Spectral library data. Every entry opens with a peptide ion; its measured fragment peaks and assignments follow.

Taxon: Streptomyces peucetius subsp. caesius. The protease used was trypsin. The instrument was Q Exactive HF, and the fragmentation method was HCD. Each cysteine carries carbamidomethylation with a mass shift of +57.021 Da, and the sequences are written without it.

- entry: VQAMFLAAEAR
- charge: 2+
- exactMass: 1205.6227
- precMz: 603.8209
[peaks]
84.045 = 8 <E-H2O immonium>
84.081 = 15
86.097 = 100 <L/I immonium>
101.071 = 13 <Q immonium>
102.055 = 7 <E immonium>
103.049 = 7
104.053 = 7 <M immonium>
110.071 = 13
115.087 = 9
117.102 = 38
120.080 = 21 <F immonium>
129.102 = 21
136.076 = 17
143.118 = 7
148.251 = 6
157.133 = 15 <int(LA-CO)>
173.092 = 13 <int(AE-CO)>
175.120 = 38 <y1>
183.113 = 11
185.091 = 10
185.129 = 22 <int(LA)>
185.309 = 6
194.081 = 12
199.180 = 8
200.104 = 8 <int(QA)>
201.087 = 13 <int(AE)>
201.123 = 38
211.108 = 22 <b2-NH3>
213.088 = 14
216.135 = 7
228.135 = 63 <b2>
234.144 = 8
246.156 = 24 <y2>
272.122 = 7 <int(AAE)>
299.171 = 32 <b3>
301.498 = 19
308.172 = 9
314.170 = 13
385.730 = 14
391.379 = 8
419.239 = 8
445.611 = 6
456.256 = 10
517.271 = 15 <y5>
522.281 = 15
547.332 = 18
589.277 = 12
614.311 = 9
630.354 = 26 <y6>
660.322 = 32
662.359 = 14
707.341 = 14
759.392 = 39
770.452 = 14
777.431 = 39 <y7>
777.566 = 8
820.442 = 9
821.437 = 15
826.379 = 8
862.472 = 19
872.471 = 9
892.474 = 12
908.468 = 39 <y8>
979.505 = 71 <y9>
P(correct): 99%

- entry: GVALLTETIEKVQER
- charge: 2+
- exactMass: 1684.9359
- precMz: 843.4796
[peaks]
120.081 = 10
129.103 = 31 <a2>
130.086 = 3
136.076 = 7
136.956 = 4
143.118 = 4 <int(VA-CO)>
147.113 = 4
155.082 = 4
157.097 = 29 <b2>
157.134 = 9 <int(AL-CO)>
158.093 = 7 <y1-NH3>
159.092 = 9
169.134 = 7
171.113 = 6 <int(VA)>
173.093 = 4
173.129 = 4
175.119 = 25 <y1>
183.113 = 13
185.129 = 14 <int(AL)>
186.088 = 3
187.108 = 4
197.129 = 6 <int(LT-H2O)>
199.180 = 5 <int(LL-CO)>
201.124 = 4
215.139 = 6 <int(LT)>
225.160 = 4
227.176 = 4 <int(LL)>
228.135 = 100 <b3>
230.151 = 10 <int(EK-CO)>
239.175 = 5
240.135 = 4 <int(EK-H2O)>
258.145 = 7 <int(EK)>
268.166 = 3
270.182 = 6
296.197 = 14
301.514 = 8
304.162 = 5 <y2>
313.223 = 27 <a4>
316.132 = 4
326.173 = 3
341.219 = 40 <b4>
352.261 = 4
355.235 = 8
386.214 = 6
387.177 = 5
409.281 = 6
424.256 = 6
426.307 = 12 <a5>
432.221 = 11 <y3>
440.214 = 3
442.268 = 6
454.306 = 7 <b5>
457.253 = 5
531.290 = 13 <y4>
553.299 = 4
585.277 = 3
616.829 = 13 <y10 2+>
643.315 = 8
659.386 = 20 <y5>
673.372 = 10 <y11 2+>
729.911 = 8 <y12 2+>
730.411 = 9 <y12 2+ isotope>
756.405 = 9
756.924 = 3 <y13-NH3 2+>
765.433 = 8 <y13 2+>
779.384 = 5
788.426 = 28 <y6>
834.460 = 5
869.484 = 5
901.511 = 20 <y7>
972.487 = 4
973.492 = 6
974.508 = 4
1002.559 = 40 <y8>
1004.509 = 6
1043.544 = 4
1071.565 = 4
1072.554 = 5
1103.551 = 6
1113.586 = 6 <y9-H2O>
1114.576 = 4 <y9-NH3>
1131.602 = 38 <y9>
1133.591 = 5
1142.629 = 4
1170.606 = 4
1171.616 = 5
1188.623 = 3
1189.627 = 4
1191.643 = 6
1214.631 = 7 <y10-H2O>
1215.635 = 8 <y10-NH3>
1232.651 = 82 <y10>
1254.692 = 3
1271.676 = 4
1272.675 = 4
1308.700 = 3
1327.705 = 5
1345.734 = 42 <y11>
1458.820 = 7 <y12>
1529.830 = 4
P(correct): 99%

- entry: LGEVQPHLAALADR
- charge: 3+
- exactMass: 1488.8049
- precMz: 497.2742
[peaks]
110.072 = 14 <H immonium>
115.086 = 3
116.071 = 2
117.103 = 2
119.049 = 8
136.076 = 100
136.086 = 3
141.066 = 2
143.118 = 7 <a2>
157.134 = 10
158.093 = 3 <y1-NH3>
159.077 = 3
166.061 = 3
171.113 = 12 <b2>
175.087 = 2
175.119 = 33 <y1>
178.086 = 12
183.113 = 2
185.128 = 5
187.072 = 14
187.107 = 7
188.073 = 3
197.128 = 4
201.123 = 4
207.124 = 3
208.106 = 2
211.108 = 3
215.138 = 2
223.108 = 29
223.155 = 6
225.714 = 3
228.135 = 8
233.093 = 3
235.120 = 17
237.123 = 8
251.103 = 10
251.150 = 7
256.166 = 3 <int(LAA)>
257.162 = 5
274.188 = 3
276.136 = 2
286.139 = 9 <int(GEV)>
289.162 = 2
300.156 = 5 <b3>
301.521 = 2
302.134 = 4
303.167 = 3
304.174 = 3
305.159 = 5
328.194 = 3
345.224 = 8
348.121 = 10
361.184 = 3 <y3>
366.131 = 20
373.257 = 2
379.209 = 6
399.228 = 3 <b4>
416.262 = 30
419.239 = 2 <int(PHLA)>
420.233 = 2
420.728 = 3
433.748 = 11 <y8 2+>
437.205 = 6
438.736 = 4
455.228 = 3
474.264 = 5 <y4>
482.273 = 13 <y9 2+>
488.286 = 2
529.347 = 46
537.295 = 3 <y10-H2O 2+>
537.796 = 7 <y10-NH3 2+>
539.306 = 3
540.257 = 3
545.303 = 7 <y5>
591.288 = 2
602.297 = 2
603.306 = 2
610.344 = 2
616.341 = 22 <y6>
628.414 = 23
680.857 = 2
688.866 = 4 <y13 2+>
701.432 = 2
702.378 = 5
725.365 = 3
726.368 = 3
729.425 = 22 <y7>
743.304 = 3
743.442 = 41
745.435 = 3
789.415 = 2
813.457 = 2
830.474 = 32
839.436 = 5
840.454 = 3
866.477 = 7 <y8>
963.538 = 37 <y9>
1039.547 = 2
1074.558 = 2 <y10-NH3>
1091.588 = 3 <y10>
P(correct): 90%

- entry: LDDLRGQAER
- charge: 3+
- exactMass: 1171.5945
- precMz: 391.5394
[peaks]
84.081 = 4
86.097 = 76 <L/I immonium>
109.633 = 2
112.087 = 6 <R-NH3 immonium>
115.087 = 3
116.071 = 4
129.103 = 6
136.076 = 8
143.118 = 5
149.023 = 21
157.134 = 3
158.093 = 5 <y1-NH3>
167.033 = 3
169.096 = 2
169.133 = 3
175.119 = 30 <y1>
183.113 = 8
183.150 = 7
185.057 = 2
185.165 = 4
201.124 = 11 <a2>
211.144 = 3
224.206 = 4
224.232 = 9
229.119 = 3 <b2>
249.161 = 3
253.163 = 4
288.200 = 3
291.670 = 4
296.885 = 4
301.495 = 3
301.526 = 4
301.957 = 2
314.895 = 4
340.180 = 3
343.185 = 15
346.184 = 5
350.180 = 3 <y6-NH3 2+>
358.689 = 3 <y6 2+>
369.695 = 6
375.197 = 4 <y3>
415.236 = 100 <y7 2+>
470.632 = 2
472.749 = 27 <y8 2+>
475.227 = 15
521.259 = 3 <y9-H2O 2+>
530.264 = 29 <y9 2+>
560.277 = 14 <y5>
588.309 = 12
655.354 = 4
685.355 = 4
699.359 = 5 <y6-NH3>
756.365 = 3
759.445 = 5
760.438 = 3
770.382 = 3
1073.641 = 2
1204.943 = 3
P(correct): 99%

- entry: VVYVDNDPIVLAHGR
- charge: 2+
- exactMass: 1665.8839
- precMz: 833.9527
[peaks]
120.081 = 13
129.103 = 10
136.076 = 64 <Y immonium>
141.102 = 4
157.096 = 3
158.092 = 5 <y1-NH3>
169.097 = 5
171.149 = 36 <a2>
173.127 = 6
175.119 = 21 <y1>
183.148 = 5 <int(PI-CO)>
185.165 = 19 <int(IV-CO)>
187.106 = 3
199.144 = 44 <b2>
201.123 = 3
207.113 = 10
211.144 = 4 <int(PI)>
213.158 = 7 <int(IV)>
215.137 = 3
225.326 = 5
230.076 = 5 <int(DN)>
232.141 = 14 <y2>
235.106 = 6
235.144 = 33 <int(VY-CO)>
263.139 = 20 <int(VY)>
270.181 = 9
292.128 = 3
301.512 = 3
317.187 = 11
318.142 = 7
318.181 = 3
336.151 = 4
344.144 = 5
345.101 = 6
362.208 = 27 <b3>
369.200 = 16 <y3>
369.248 = 3
378.167 = 11 <int(YVD)>
403.201 = 4
417.216 = 3
431.762 = 4
440.237 = 22 <y4>
444.166 = 5
457.221 = 4
457.287 = 5
476.207 = 2
494.262 = 11
494.331 = 3 <int(PIVLA)>
532.245 = 13
533.250 = 21
553.321 = 22 <y5>
556.309 = 3
575.279 = 3
576.295 = 2
585.367 = 3
593.286 = 3
603.802 = 3
607.237 = 8
632.308 = 10
633.326 = 5
652.391 = 14 <y6>
653.377 = 6
734.866 = 3
763.395 = 4
765.461 = 4
772.366 = 3
779.385 = 12
780.370 = 5
800.311 = 4
816.385 = 6
817.319 = 10
845.491 = 4
862.527 = 100 <y8>
872.472 = 3
878.430 = 5
913.422 = 3
914.408 = 3
916.436 = 3
943.490 = 3
977.554 = 10 <y9>
978.535 = 7
993.460 = 7
996.967 = 4
997.472 = 5
1031.969 = 3
1032.472 = 5
1074.532 = 3
1082.523 = 3
1091.598 = 17 <y10>
1092.581 = 10
1093.546 = 5
1206.622 = 31 <y11>
1208.611 = 6
1265.657 = 7
1305.692 = 15 <y12>
1404.658 = 3
1405.649 = 3
1406.661 = 4
1468.752 = 9 <y13>
1470.731 = 3
P(correct): 99%

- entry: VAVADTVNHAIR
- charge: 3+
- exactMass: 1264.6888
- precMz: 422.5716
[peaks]
110.072 = 11 <H immonium>
120.080 = 11
127.052 = 6
129.103 = 15
131.696 = 4
136.076 = 27
143.105 = 8
143.118 = 100 <a2>
145.062 = 5
153.067 = 10
157.134 = 16
171.113 = 60 <b2>
172.757 = 6
173.129 = 9
175.119 = 42 <y1>
185.130 = 8
185.165 = 15
198.087 = 56
199.181 = 24
201.124 = 12
216.098 = 20
229.118 = 10
237.124 = 7
242.148 = 6 <int(AVA)>
269.128 = 6
283.180 = 6
284.160 = 5
288.119 = 8 <int(ADT)>
297.160 = 6 <y5-NH3 2+>
301.188 = 11
301.504 = 17
305.680 = 5 <y5 2+>
312.161 = 9
329.183 = 10
345.225 = 13
359.239 = 15 <y3>
383.229 = 6
399.238 = 6
405.735 = 9 <y7 2+>
416.261 = 72
443.237 = 34
463.247 = 14 <y8 2+>
487.296 = 6
489.763 = 6 <b10 2+>
496.296 = 13 <y4>
498.770 = 13 <y9 2+>
499.265 = 5
515.330 = 76
548.306 = 8 <y10 2+>
606.300 = 11
610.339 = 39 <y5>
628.414 = 28
699.448 = 7
707.355 = 9
709.417 = 11 <y6>
810.460 = 11 <y7>
822.373 = 11
925.481 = 24 <y8>
996.520 = 18 <y9>
P(correct): 99%